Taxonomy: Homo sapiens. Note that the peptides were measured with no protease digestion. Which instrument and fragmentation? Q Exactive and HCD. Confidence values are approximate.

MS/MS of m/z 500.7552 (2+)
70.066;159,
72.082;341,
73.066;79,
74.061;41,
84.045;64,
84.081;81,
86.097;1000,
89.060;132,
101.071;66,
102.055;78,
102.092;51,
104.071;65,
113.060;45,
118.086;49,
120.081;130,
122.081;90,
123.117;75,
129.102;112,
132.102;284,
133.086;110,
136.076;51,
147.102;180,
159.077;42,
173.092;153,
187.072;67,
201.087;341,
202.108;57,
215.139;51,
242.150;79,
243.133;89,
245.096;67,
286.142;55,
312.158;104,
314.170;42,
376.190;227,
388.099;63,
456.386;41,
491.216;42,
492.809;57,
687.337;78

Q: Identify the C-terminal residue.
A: Leucine or isoleucine (L/I).

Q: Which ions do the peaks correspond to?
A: 132.102 -> y1, 376.190 -> y3, 491.216 -> y4, 687.337 -> y6, 201.087 -> b2, 314.170 -> b3, 215.139 -> y2-CH4SO, 173.092 -> a2, 243.133 -> EL internal, 245.096 -> PM(ox) internal, 70.066 -> imm. P, 72.082 -> imm. V, 84.045 -> imm. E-H2O, 86.097 -> imm. L/I, 102.055 -> imm. E

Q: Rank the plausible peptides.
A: AELPVDPM(ox)L 0.99

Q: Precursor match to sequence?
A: Computed m/z 500.7546, giving +1.2 ppm error.

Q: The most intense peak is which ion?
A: The ion imm. L/I accounts for m/z 86.097: the immonium ion of leucine or isoleucine.